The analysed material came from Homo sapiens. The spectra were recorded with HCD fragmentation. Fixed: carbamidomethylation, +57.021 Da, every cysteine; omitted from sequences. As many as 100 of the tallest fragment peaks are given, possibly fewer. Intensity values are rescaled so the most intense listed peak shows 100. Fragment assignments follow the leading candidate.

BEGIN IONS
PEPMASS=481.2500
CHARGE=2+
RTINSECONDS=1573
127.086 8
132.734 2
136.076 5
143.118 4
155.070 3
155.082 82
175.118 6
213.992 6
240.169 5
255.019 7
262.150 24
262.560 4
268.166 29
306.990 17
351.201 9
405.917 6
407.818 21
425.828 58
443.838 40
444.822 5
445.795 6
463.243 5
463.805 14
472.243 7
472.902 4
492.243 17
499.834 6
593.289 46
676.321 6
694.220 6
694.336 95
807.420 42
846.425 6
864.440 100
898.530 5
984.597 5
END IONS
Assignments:
m/z 175.118: y1 +R
m/z 262.150: y2 +S
m/z 492.243: y4 +TE
m/z 593.289: y5 +T
m/z 694.336: y6 +T
m/z 807.420: y7 +L
m/z 864.440: y8 +G
m/z 155.082: b2 +PG
m/z 268.166: b3 +L
m/z 676.321: y6-H2O
m/z 846.425: y8-H2O
m/z 351.201: b4-H2O
m/z 127.086: a2
m/z 240.169: a3
m/z 472.243: prec-H2O^2
Candidates, best first:
1) PGLTTTESR [almost certain, 99%]
Precursor error: -2.3 ppm
Bonds covered: 7 of 8
Protein: Lysosomal alpha-glucosidase (GAA, P10253)
Organism: Homo sapiens
Residues whose order the peaks leave open: T6-E7